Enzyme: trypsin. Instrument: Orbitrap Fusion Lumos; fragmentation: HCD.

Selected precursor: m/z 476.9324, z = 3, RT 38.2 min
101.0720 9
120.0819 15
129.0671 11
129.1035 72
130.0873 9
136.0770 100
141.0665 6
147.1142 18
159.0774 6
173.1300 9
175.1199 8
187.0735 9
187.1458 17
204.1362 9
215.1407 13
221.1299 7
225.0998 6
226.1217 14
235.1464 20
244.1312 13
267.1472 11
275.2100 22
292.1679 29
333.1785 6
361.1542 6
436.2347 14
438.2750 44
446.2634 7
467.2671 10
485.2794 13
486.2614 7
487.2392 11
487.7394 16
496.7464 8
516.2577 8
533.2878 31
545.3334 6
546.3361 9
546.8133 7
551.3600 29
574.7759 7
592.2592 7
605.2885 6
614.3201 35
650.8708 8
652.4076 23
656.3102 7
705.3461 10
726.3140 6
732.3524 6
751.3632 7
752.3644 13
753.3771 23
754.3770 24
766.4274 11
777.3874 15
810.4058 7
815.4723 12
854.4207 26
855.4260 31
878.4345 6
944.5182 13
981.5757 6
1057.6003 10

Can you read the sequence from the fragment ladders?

The precursor is at m/z 476.9324, its charge is 3+, and its neutral mass is 1427.775 Da.

y series (read from the C-terminus; start 19.018, water plus a proton):
y1 147.1142: +128.0964 = K
y2 275.2100: +128.0958 = K
y3 438.2750: +163.0650 = Y
y4 551.3600: +113.0850 = L/I
y5 652.4076: +101.0476 = T
y6 815.4723: +163.0647 = Y
y7 944.5182: +129.0459 = E
y8 1057.6003: +113.0821 = L/I
Delta (MH+ - last y): 371.18 = a stretch that the mass alone does not identify

The b ions, taken from the N-terminus, build up from a proton (1.007):
b ion 129.0671: +128.0598 = a gap (could be Q, or A + G, in either order)
b ion 485.2794: +356.2123 = a stretch that the mass alone does not identify
b ion 614.3201: +129.0407 = E
b ion 777.3874: +163.0673 = Y
b ion 878.4345: +101.0471 = T

b 129.0671 plus y 1057.6003 differs from the neutral mass plus two protons by 243.12 = a gap (could be D + K, or R + S, in either order)

That gives <128.0598><243.12>LEYTLYKK; these steps do not settle the rest. Read L as L or I.

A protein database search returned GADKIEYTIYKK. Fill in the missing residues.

128.0598 = GA (calculated 128.059)
243.12 = DK (calculated 243.122)
The whole peptide comes to 1427.766 Da, against 1427.775 measured.

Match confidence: 0.99
Marked peaks: a2+ at 101.0720, b2+ at 129.0671, y1-H2O+ at 129.1035, y1-NH3+ at 130.0873, Y immonium at 136.0770, y1+ at 147.1142, internal AD-CO at 159.0774, internal AD at 187.0735, internal TI-CO at 187.1458, internal TI at 215.1407, internal DK at 244.1312, y2+ at 275.2100, internal YK at 292.1679, y3+ at 438.2750, b5-H2O+ at 467.2671, b5+ at 485.2794, internal DKIE at 486.2614, y4+ at 551.3600, b6+ at 614.3201, y10++ at 650.8708, y5+ at 652.4076, b7+ at 777.3874, y6+ at 815.4723, b8+ at 878.4345, y7+ at 944.5182, y8+ at 1057.6003